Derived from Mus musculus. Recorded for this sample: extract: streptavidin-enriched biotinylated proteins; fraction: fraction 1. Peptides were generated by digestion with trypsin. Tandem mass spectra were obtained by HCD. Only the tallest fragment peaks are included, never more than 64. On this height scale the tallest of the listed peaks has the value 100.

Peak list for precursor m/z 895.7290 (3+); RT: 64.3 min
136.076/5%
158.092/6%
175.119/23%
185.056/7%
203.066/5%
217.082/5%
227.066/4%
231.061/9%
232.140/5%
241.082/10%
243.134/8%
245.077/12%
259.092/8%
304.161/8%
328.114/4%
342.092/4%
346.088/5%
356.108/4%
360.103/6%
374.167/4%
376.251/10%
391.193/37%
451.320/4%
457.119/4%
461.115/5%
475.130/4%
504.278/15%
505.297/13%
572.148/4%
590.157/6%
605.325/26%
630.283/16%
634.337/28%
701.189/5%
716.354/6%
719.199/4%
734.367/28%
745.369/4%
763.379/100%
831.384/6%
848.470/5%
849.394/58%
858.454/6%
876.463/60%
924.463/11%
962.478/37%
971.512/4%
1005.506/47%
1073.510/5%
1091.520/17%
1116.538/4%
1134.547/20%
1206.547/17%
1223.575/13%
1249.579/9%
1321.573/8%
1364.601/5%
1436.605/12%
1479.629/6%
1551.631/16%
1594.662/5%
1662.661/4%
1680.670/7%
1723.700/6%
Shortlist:
1) [TMTpro]-AEEELEEDDDDELDETLSER: 99%
Monoisotopic mass: 2684.1633 Da
Precursor mass error: +0.7 ppm
Share of listed intensity explained: 89%
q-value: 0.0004
Protein: Mitochondrial import receptor subunit TOM22 homolog (Tomm22, Q9CPQ3)
Residues: 28-47
Precursor neutral mass: 2684.165 Da
Residues whose order the peaks leave open: none
Peak assignments:
136.076/5% = unassigned
158.092/6% = y1-NH3
175.119/23% = y1
185.056/7% = unassigned
203.066/5% = int DD-CO
217.082/5% = int SE
227.066/4% = int ED-H2O
231.061/9% = int DD
232.140/5% = unassigned
241.082/10% = int EE-H2O
243.134/8% = int EL
245.077/12% = int ED
259.092/8% = int EE
304.161/8% = y2
328.114/4% = unassigned
342.092/4% = int EDD-H2O
346.088/5% = int DDD
356.108/4% = unassigned
360.103/6% = int EDD
374.167/4% = y3-NH3
376.251/10% = b1
391.193/37% = y3
451.320/4% = unassigned
457.119/4% = unassigned
461.115/5% = int DDDD
475.130/4% = int EDDD
504.278/15% = y4
505.297/13% = b2
572.148/4% = unassigned
590.157/6% = unassigned
605.325/26% = y5
630.283/16% = unassigned
634.337/28% = b3
701.189/5% = unassigned
716.354/6% = y6-H2O
719.199/4% = unassigned
734.367/28% = y6
745.369/4% = b4-H2O
763.379/100% = b4
831.384/6% = y7-H2O
848.470/5% = a5
849.394/58% = y7
858.454/6% = b5-H2O
876.463/60% = b5
924.463/11% = unassigned
962.478/37% = y8
971.512/4% = unassigned
1005.506/47% = b6
1073.510/5% = y9-H2O
1091.520/17% = y9
1116.538/4% = b7-H2O
1134.547/20% = b7
1206.547/17% = y10
1223.575/13% = unassigned
1249.579/9% = b8
1321.573/8% = y11
1364.601/5% = b9
1436.605/12% = y12
1479.629/6% = b10
1551.631/16% = y13
1594.662/5% = b11
1662.661/4% = y14-H2O
1680.670/7% = y14
1723.700/6% = b12